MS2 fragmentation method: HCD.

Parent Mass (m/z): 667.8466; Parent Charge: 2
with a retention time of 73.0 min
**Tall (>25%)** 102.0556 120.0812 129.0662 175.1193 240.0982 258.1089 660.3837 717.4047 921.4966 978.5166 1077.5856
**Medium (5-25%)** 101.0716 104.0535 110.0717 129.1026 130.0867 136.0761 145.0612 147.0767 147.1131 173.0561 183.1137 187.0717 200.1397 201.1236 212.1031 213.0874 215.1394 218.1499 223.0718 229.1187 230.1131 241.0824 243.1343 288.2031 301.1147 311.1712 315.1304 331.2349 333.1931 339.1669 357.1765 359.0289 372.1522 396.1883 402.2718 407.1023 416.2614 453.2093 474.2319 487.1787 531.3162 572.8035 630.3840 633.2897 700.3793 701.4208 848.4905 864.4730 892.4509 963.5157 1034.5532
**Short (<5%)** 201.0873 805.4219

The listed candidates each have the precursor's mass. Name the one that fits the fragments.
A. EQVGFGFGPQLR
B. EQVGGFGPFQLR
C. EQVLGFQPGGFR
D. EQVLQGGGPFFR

Choice B, EQVGGFGPFQLR. A count of matched b and y ions gives 9 for A, 11 for B, 5 for C and 5 for D.

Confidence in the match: very high
Fragment assignments: {"101.0716": "Imm-Q", "102.0556": "a1", "120.0812": "Imm-F", "175.1193": "y1", "230.1131": "a2", "240.0982": "b2-H2O", "241.0824": "b2-NH3", "258.1089": "b2", "288.2031": "y2", "339.1669": "b3-H2O", "357.1765": "b3", "396.1883": "b4-H2O", "416.2614": "y3", "453.2093": "b5-H2O", "660.3837": "y5", "700.3793": "y6-NH3", "717.4047": "y6", "864.4730": "y7", "921.4966": "y8", "978.5166": "y9", "1077.5856": "y10"}